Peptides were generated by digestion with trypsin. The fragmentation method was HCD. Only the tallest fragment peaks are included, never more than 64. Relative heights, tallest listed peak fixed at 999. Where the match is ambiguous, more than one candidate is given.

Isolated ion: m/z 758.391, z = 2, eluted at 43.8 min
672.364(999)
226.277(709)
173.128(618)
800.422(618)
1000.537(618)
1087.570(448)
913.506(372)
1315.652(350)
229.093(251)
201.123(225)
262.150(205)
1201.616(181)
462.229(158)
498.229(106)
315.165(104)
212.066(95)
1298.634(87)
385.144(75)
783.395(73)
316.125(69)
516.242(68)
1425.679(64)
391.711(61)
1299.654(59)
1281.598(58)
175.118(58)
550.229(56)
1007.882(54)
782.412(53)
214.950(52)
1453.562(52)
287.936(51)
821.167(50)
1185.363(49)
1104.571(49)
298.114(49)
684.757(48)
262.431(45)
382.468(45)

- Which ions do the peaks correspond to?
  y6 672.364 | a2 173.128 | y7 800.422 | y9 1000.537 | y10 1087.570 | y8 913.506 | y12 1315.652 | internal NN 229.093 | b2 201.123 | y2 262.150 | y11 1201.616 | y4 462.229 | b5-H2O 498.229 | b3 315.165 | y12-NH3 1298.634 | y7-NH3 783.395 | internal NNS 316.125 | b5 516.242 | y7-H2O²⁺ 391.711 | y1 175.118 | y7-H2O 782.412 | internal NNS-H2O 298.114

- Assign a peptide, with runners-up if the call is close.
  TVNNSSIQPIAESR (0.99)

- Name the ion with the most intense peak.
  m/z 672.364 is labelled y6, which refers to the last 6 residues (PIAESR), charge 1+.

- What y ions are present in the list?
  y1, y2, y4, y6, y7, y8, y9, y10, y11 and y12.

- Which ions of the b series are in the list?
  b2, b3 and b5.